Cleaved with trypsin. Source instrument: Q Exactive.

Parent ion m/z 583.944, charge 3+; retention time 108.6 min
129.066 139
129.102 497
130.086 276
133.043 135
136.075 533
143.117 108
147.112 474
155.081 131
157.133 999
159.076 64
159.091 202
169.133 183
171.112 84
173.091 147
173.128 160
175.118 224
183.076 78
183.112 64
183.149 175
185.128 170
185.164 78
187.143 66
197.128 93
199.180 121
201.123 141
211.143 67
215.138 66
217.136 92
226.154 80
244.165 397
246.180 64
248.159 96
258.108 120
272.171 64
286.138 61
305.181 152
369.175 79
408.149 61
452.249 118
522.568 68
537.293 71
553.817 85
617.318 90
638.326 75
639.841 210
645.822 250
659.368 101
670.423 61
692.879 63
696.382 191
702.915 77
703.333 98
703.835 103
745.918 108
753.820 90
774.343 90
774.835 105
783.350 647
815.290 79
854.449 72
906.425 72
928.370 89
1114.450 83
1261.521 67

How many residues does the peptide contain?
Residue count: 14.

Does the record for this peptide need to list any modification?
Yes, it is modified: carbamidomethylation on C3.

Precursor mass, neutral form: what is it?
1748.810 Da, where the mass equals 3 times (m/z − 1.00728).

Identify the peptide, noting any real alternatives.
AIC(+57.02)DHMRDIWFGTK [99%]

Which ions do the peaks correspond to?
129.102 = y1-H2O, 130.086 = y1-NH3, 133.043 = imm. C(cam), 147.112 = y1, 157.133 = a2, 159.091 = imm. W, 185.128 = b2, 248.159 = y2, 305.181 = y3, 452.249 = y4, 522.568 = y12+++, 638.326 = y5, 645.822 = y10++, 703.333 = y11++, 703.835 = y11++ isotope, 774.343 = y12-H2O++, 774.835 = y12-NH3++, 783.350 = y12++